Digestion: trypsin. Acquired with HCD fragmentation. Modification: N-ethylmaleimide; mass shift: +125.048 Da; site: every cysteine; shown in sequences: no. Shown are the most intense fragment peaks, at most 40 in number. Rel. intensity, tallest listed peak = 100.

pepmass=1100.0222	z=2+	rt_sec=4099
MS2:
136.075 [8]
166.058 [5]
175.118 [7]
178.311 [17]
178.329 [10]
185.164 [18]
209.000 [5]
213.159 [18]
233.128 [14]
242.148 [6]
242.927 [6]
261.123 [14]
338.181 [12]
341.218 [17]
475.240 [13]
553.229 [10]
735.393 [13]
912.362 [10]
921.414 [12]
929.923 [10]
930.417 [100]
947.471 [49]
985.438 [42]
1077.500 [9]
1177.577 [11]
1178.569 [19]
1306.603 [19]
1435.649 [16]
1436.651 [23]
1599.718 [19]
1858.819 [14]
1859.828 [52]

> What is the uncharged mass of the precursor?
The calculation (m/z − 1.00728) × 2 returns 2198.030 Da.

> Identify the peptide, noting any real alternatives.
VLQPYYEETEPDFLHYR
Estimated probability: 99%

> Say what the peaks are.
m/z 947.471: y7
m/z 985.438: y15-17(2+)
m/z 1436.651: y11 13C
m/z 1306.603: y10
m/z 185.164: a2
m/z 213.159: b2
m/z 341.218: b3
m/z 1435.649: y11
m/z 1858.819: y14
m/z 261.123: internal-PY
m/z 233.128: internal-PY-28
m/z 475.240: y3
m/z 735.393: y5
m/z 338.181: y2
m/z 929.923: y14(2+)
m/z 553.229: internal-PYYE
m/z 136.075: immonium Y
m/z 175.118: y1
m/z 242.148: internal-LQ

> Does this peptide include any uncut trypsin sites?
Missed cleavages: none.

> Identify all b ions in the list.
b2 and b3.

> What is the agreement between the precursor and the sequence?
The m/z calculates to 1100.0233, so the error is -1.0 ppm.